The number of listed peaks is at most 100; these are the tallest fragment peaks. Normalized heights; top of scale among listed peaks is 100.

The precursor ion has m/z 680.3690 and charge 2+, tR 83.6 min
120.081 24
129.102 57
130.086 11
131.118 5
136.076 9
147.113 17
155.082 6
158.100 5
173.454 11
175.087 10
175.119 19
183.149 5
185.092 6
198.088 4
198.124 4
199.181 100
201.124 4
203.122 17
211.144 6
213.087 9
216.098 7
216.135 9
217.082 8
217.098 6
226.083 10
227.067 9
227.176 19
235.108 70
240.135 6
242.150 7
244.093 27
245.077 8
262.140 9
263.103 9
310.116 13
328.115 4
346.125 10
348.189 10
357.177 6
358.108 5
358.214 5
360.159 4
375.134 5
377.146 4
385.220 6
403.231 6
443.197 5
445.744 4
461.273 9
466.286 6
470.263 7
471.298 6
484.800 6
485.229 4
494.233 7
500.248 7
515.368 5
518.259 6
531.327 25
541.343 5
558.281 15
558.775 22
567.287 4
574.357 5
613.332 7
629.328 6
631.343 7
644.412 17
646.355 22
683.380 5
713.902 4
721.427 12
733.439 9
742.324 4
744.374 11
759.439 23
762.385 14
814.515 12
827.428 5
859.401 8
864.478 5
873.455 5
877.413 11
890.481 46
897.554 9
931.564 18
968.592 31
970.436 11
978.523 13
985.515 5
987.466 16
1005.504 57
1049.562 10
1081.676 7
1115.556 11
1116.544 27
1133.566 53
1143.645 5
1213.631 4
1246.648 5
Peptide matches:
1) LIQDMIDRLDK (prob. 50%)
2) IIQDMIDRLDK (prob. 50%)
I/L variants: identical fragment masses.
Observed mass: 1358.723 Da
Ions assigned, assuming the first:
ion	m/z
y1-H2O	129.102
y1-NH3	130.086
y1	147.113
a2	199.181
b2	227.176
y2	262.140
internal IQD	357.177
internal DMI	360.159
internal QDM	375.134
internal IDR	385.220
y7 2+	445.744
b4	470.263
internal DRLD	500.248
y4	531.327
y9-H2O 2+	558.281
y9-NH3 2+	558.775
y9 2+	567.287
y5-NH3	629.328
y5	646.355
y6	759.439
y7-NH3	873.455
y7	890.481
b8	985.515
y8	1005.504
y9-H2O	1115.556
y9-NH3	1116.544
y9	1133.566
b10	1213.631
y10	1246.648

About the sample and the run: Species: Fusobacterium nucleatum subsp. nucleatum ATCC 23726. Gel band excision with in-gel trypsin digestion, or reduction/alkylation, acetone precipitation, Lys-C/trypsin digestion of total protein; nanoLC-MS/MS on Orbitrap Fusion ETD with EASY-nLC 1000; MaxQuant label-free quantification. The sample: strain: ATCC 23726; material: cells; genome: NZ_CP028109.1. Cleaved with trypsin. The peptide ions were fragmented by HCD; the mass spectrometer was Orbitrap Fusion.